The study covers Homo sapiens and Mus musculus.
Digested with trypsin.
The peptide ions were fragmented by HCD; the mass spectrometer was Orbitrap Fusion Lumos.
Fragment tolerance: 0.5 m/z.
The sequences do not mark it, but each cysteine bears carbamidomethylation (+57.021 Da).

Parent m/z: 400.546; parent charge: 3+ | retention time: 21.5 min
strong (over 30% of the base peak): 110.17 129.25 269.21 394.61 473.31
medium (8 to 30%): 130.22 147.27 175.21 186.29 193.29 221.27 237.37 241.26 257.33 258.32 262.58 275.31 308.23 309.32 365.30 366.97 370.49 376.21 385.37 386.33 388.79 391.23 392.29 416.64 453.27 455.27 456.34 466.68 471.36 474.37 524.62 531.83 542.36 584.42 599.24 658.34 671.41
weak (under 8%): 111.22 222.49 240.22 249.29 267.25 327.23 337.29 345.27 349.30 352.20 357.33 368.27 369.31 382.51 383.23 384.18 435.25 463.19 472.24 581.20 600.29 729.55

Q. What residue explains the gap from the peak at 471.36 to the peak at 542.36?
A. A gap of 71.00 fits alanine (A), residue mass 71.04.

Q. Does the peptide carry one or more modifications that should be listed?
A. No, there is none to report.

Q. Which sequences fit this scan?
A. HMTTAGKPTQK
Confidence in the match: confident

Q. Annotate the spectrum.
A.
imm(H)	110.17
y1-H2O	129.25
y1	147.27
a2	241.26
y2-H2O	257.33
b2	269.21
y2	275.31
y7++	365.30
y3	376.21
parent-H2O+++	394.61
b4-H2O	453.27
y9++	466.68
b4	471.36
y4	473.31
y4 isotope	474.37
y10++	531.83
b5	542.36
b6	599.24
b6 isotope	600.29
y6	658.34
y7	729.55

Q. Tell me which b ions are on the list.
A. b2, b4, b5 and b6.

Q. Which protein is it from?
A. Recoverin (Rcvrn, P34057, Mus musculus), residues 91 to 101.

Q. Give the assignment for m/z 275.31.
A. m/z 275.31, ion y2, the last 2 residues (QK), charge 1+.